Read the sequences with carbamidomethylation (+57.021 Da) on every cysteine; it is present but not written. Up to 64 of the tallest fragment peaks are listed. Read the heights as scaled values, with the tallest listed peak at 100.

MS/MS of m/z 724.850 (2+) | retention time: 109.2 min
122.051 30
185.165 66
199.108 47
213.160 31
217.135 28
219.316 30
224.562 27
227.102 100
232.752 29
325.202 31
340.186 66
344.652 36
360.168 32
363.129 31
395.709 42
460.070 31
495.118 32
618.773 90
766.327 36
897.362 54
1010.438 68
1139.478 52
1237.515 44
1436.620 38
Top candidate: VLPELMSNSDSEK - good, 90%
Chemical formula: C60H101N15O24S
Backbone bonds with an ion: 5 of 12
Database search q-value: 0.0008
From protein: PhnB-like domain-containing protein (LOC112273297, A9T544)
Location: 122-134
Neutral mass: 1447.685 Da
Peak labels:
766.327 y7+
897.362 y8+
1010.438 y9+
1139.478 y10+
618.773 y11++
213.160 b2+
185.165 a2+
340.186 LPE internal

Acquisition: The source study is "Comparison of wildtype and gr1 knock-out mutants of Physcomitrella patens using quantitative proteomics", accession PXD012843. Organism(s): Physcomitrium patens. Sample conditions: material: protonema; treatment: low light; mixed genotypes: wild type background (plastid roGFP2 sensor line) and gr1 knockout. For digestion, trypsin was used. Fragment spectra were generated by HCD and measured on Q Exactive.